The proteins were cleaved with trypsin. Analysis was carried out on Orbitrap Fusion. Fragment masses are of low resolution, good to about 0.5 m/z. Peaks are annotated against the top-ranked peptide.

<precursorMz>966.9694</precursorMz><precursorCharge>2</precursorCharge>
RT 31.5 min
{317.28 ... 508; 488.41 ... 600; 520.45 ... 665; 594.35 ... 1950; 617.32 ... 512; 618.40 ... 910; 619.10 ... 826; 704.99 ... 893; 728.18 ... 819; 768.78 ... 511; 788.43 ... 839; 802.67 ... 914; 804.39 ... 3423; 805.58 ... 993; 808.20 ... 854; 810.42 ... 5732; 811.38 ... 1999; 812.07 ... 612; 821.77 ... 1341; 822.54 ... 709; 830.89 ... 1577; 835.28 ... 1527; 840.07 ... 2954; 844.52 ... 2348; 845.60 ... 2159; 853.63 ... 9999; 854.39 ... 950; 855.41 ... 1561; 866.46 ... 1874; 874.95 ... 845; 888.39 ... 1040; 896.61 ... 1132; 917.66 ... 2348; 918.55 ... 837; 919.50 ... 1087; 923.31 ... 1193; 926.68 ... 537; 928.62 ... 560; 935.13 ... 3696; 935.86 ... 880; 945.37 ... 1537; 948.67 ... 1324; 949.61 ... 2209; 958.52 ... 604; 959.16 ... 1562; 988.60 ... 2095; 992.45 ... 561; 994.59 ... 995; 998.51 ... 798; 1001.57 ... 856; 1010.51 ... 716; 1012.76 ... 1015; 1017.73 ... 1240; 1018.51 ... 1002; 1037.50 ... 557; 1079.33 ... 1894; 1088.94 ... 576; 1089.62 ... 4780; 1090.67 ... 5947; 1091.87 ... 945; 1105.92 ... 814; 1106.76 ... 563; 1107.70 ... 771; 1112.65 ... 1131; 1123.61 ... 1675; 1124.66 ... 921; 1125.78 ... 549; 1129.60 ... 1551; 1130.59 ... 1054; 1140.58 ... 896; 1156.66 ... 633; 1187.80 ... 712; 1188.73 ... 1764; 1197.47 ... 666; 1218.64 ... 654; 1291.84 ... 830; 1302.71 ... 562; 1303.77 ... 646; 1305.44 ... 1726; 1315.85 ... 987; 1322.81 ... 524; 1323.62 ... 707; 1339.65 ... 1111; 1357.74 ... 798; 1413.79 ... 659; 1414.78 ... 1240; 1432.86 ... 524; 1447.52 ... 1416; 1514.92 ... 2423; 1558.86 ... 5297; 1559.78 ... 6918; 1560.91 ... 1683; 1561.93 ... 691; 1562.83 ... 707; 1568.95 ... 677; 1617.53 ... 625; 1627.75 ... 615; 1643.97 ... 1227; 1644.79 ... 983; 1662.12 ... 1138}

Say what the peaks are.
y5 (618.40) | y7 (804.39) | y7 iso1 (805.58) | b7 (844.52) | y15 2+ (853.63) | y8 or y16 2+ (917.66) | b8-NH3 (928.62) | y9 (988.60) | b9-H2O (998.51) | y10 (1089.62) | b10-NH3 (1112.65) | b10 (1129.60) | b10 iso1 (1130.59) | y11 (1188.73) | b12 (1315.85) | y14 (1558.86)

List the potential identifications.
VQM(+15.99)PC(+57.02)LVTALGEMNTPR
Certainty: 99%

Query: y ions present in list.
y5, y7, y9, y10, y11, y14 and y15.

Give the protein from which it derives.
Electron transfer flavoprotein small subunit (B2M23_01175, A0AAC9W1U6), residues 168 to 184 (not unique: other genes encoding it, 1).